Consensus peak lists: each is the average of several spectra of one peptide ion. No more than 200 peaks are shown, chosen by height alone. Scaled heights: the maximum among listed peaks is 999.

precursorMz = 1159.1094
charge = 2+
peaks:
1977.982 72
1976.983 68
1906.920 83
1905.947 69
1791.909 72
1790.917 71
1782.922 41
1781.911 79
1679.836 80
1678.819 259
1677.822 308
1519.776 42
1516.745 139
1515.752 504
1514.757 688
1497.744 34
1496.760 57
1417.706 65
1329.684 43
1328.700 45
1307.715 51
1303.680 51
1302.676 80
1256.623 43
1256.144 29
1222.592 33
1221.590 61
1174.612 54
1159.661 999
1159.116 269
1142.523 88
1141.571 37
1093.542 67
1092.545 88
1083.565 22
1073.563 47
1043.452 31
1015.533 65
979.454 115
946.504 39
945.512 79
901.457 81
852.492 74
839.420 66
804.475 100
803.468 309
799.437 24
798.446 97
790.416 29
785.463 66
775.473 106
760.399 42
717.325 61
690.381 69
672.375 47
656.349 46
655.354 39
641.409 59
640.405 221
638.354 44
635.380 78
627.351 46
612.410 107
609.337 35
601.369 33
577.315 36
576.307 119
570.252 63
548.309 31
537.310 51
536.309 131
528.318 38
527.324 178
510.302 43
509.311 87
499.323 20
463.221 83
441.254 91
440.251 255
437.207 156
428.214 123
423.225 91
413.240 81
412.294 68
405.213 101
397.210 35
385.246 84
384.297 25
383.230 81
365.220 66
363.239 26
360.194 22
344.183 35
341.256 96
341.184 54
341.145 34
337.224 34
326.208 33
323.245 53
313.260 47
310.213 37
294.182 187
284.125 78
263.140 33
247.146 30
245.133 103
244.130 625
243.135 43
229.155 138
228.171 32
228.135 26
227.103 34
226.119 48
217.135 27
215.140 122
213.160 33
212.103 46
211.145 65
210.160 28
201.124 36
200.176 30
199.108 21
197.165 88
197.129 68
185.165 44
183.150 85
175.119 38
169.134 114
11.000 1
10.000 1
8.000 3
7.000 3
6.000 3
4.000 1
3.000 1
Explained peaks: 294.182 (y2); 423.225 (y3); 536.309 (y4); 635.380 (y5); 798.446 (y6); 945.512 (y7); 1073.563 (y8); 1174.612 (y9); 1302.676 (y10); 1417.706 (y11); 1514.757 (y12); 1677.822 (y13); 839.420 (y13++); 1790.917 (y14); 1905.947 (y15); 1976.983 (y16); 228.171 (b2); 341.256 (b3); 412.294 (b4); 527.324 (b5); 640.405 (b6); 803.468 (b7); 1519.776 (b13); 760.399 (b13++); 1781.911 (b15); 405.213 (y3-H2O); 1496.760 (y12-H2O); 1497.744 (y12-NH3); 210.160 (b2-H2O); 211.145 (b2-NH3); 323.245 (b3-H2O); 509.311 (b5-H2O); 785.463 (b7-H2O); 200.176 (a2); 313.260 (a3); 384.297 (a4); 499.323 (a5); 612.410 (a6); 775.473 (a7); 1159.116 (prec++); 185.165 (internal-VI-CO); 213.160 (internal-VI); 215.140 (internal-IE-CO); 243.135 (internal-IE); 263.140 (internal-YV); 341.145 (internal-PDQ); 413.240 (internal-IADI); 463.221 (internal-ADIY); 570.252 (internal-PDQTQ); 717.325 (internal-PDQTQF); 528.318 (b5 isotope); 537.310 (y4 isotope); 641.409 (b6 isotope); 799.437 (y6 isotope); 804.475 (b7 isotope); 946.504 (y7 isotope); 1303.680 (y10 isotope); 1515.752 (y12 isotope); 1516.745 (y12 2nd isotope); 1678.819 (y13 isotope); 1679.836 (y13 2nd isotope); 1782.922 (b15 isotope); 1791.909 (y14 isotope); 1906.920 (y15 isotope); 1977.982 (y16 isotope)
Top candidate: KVIADIYPDQTQFYVIEFK
Est. probability: 99%
PTMs: none; Formula: C111H165N23O31; Calculated monoisotopic mass: 2316.2042 Da; Residues the ladder does not order: K1-V2, F18-K19

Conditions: The sample material stems from Escherichia coli. Which fragmentation method? HCD.